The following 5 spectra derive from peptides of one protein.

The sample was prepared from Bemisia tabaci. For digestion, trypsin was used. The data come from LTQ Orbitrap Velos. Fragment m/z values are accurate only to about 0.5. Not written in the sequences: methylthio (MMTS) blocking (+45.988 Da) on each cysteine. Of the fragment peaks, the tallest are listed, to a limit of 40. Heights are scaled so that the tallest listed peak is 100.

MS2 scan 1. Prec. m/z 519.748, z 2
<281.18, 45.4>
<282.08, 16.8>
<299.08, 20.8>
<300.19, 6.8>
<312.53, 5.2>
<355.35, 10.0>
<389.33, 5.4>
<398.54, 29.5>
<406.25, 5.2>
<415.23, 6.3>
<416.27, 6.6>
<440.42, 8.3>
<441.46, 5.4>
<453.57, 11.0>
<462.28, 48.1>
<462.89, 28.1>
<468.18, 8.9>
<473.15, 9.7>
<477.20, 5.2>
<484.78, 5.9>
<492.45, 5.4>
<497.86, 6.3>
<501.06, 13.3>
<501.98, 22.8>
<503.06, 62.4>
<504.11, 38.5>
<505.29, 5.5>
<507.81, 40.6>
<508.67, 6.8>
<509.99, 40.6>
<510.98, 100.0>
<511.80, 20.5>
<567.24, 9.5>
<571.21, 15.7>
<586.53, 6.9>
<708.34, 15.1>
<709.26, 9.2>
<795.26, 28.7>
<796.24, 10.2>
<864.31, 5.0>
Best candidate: DKSHMQHR, probability 99%
Peak annotations: 462.28 y7++, 468.18 b4, 510.98 prec-H2O++, 571.21 y4, 708.34 y5, 795.26 y6, 796.24 y6 iso1, 864.31 b7

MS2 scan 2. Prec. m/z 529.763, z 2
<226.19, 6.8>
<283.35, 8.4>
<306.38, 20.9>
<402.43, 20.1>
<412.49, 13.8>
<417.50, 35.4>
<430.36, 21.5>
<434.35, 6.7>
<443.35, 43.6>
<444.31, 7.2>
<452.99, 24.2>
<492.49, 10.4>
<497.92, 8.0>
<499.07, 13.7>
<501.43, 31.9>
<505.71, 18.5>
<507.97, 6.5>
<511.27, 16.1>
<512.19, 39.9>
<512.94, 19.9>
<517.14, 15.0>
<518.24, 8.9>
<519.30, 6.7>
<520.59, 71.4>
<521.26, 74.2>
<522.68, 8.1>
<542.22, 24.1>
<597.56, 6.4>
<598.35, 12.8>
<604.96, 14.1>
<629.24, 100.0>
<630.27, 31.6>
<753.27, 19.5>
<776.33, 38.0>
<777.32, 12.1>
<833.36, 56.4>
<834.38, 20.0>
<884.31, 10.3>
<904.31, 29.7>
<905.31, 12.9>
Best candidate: GPAGFSVHMR, probability 99%
Peak annotations: 226.19 b3, 417.50 y7++, 501.43 y9++, 517.14 b6, 520.59 prec-H2O++, 542.22 y4, 629.24 y5, 630.27 y5 iso1, 753.27 b8, 776.33 y6, 777.32 y6 iso1, 833.36 y7, 834.38 y7 iso1, 884.31 b9, 904.31 y8, 905.31 y8 iso1

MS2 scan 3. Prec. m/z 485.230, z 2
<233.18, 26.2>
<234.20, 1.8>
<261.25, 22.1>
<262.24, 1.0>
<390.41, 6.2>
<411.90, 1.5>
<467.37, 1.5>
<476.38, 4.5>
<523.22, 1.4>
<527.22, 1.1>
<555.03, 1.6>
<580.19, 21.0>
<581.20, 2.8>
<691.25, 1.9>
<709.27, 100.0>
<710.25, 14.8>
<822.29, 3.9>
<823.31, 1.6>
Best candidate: FLEGCNIK, probability 99%
Peak annotations: 233.18 a2, 261.25 b2, 476.38 prec-H2O++, 580.19 y5, 581.20 y5 iso1, 691.25 y6-H2O, 709.27 y6, 710.25 b6, 822.29 y7

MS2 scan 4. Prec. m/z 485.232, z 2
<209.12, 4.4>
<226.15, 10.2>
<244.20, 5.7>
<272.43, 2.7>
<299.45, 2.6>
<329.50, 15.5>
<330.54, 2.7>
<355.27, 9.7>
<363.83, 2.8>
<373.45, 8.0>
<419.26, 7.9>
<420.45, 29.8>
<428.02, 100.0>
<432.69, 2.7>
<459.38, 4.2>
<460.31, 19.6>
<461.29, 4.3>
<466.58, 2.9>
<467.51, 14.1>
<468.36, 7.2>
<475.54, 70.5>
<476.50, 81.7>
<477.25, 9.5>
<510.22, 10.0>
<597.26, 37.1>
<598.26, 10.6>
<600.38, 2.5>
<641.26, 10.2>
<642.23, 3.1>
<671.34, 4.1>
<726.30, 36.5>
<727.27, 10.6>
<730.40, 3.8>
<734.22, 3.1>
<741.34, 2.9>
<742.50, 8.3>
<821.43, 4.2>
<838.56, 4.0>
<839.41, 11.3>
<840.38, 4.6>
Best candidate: DKEHMGPR, probability 99%
Peak annotations: 226.15 b2-H2O, 244.20 b2, 329.50 y3, 355.27 b3-H2O, 363.83 y6++, 428.02 y7++, 460.31 y4, 461.29 y4 iso1, 476.50 prec-H2O++, 510.22 b4, 597.26 y5, 598.26 y5 iso1, 641.26 b5, 642.23 b5 iso1, 726.30 y6, 727.27 y6 iso1

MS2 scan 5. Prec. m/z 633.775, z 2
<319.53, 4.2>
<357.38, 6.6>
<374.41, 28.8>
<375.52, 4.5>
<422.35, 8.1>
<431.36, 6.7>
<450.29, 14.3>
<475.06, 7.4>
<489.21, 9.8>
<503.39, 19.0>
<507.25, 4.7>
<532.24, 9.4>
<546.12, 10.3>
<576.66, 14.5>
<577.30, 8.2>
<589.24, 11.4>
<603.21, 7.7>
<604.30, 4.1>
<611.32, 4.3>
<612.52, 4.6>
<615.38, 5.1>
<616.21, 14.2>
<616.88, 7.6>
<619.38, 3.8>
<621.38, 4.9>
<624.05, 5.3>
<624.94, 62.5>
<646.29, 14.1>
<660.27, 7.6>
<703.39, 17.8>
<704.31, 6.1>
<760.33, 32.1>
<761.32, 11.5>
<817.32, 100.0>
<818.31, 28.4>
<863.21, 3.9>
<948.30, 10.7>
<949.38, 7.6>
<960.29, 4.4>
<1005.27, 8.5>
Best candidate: GGFGMGGGGGGWNR, probability 99%
Peak annotations: 422.35 a5, 450.29 b5, 475.06 y3, 489.21 b6-H2O, 503.39 y11++, 507.25 b6, 532.24 y4, 546.12 b7-H2O, 576.66 y12++, 589.24 y5, 603.21 b8-H2O, 604.30 b8-H2O iso1, 621.38 b8, 624.94 prec-H2O++, 646.29 y6, 660.27 b9-H2O, 703.39 y7, 704.31 y7 iso1, 760.33 y8, 761.32 y8 iso1, 817.32 y9, 818.31 y9 iso1, 948.30 y10, 949.38 y10 iso1, 960.29 b12-H2O, 1005.27 y11

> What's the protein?
RRM domain-containing protein (BEMITA_LOCUS3482, A0A9P0CDV2).

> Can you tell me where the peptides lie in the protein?
FLEGCNIK (124-131), DKEHMGPR (168-175), GGFGMGGGGGGWNR (362-375), GPAGFSVHMR (376-385), DKSHMQHR (439-446).

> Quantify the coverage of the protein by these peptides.
The protein has 482 residues and they cover 48 of them (10%).